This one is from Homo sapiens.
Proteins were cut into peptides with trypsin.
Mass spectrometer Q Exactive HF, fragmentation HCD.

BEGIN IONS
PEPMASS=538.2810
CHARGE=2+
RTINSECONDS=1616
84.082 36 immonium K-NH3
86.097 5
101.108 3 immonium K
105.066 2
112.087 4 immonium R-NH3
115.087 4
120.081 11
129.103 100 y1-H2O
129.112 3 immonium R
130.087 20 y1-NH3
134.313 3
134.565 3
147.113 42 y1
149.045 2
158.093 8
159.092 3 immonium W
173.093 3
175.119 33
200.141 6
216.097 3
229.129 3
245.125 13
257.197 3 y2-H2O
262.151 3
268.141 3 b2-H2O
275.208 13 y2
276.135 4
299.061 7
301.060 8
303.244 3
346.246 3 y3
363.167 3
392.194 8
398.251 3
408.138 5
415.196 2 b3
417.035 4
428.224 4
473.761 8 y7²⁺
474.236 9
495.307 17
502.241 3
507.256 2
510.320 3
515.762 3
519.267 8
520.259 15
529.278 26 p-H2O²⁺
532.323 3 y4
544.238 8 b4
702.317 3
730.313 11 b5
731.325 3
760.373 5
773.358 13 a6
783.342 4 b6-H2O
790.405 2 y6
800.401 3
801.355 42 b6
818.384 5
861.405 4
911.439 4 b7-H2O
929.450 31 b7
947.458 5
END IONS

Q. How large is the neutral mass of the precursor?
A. The expression (m/z − 1.00728) × 2 evaluates to 1074.547 Da.

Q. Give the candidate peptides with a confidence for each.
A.
#1 EREEWAKK, 99%

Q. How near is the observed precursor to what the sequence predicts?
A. From the calculated m/z, 538.2802, an error of +1.5 ppm follows.

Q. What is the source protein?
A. Cytochrome b-c1 complex subunit 7 (UQCRB, P14927), residues 104 to 111.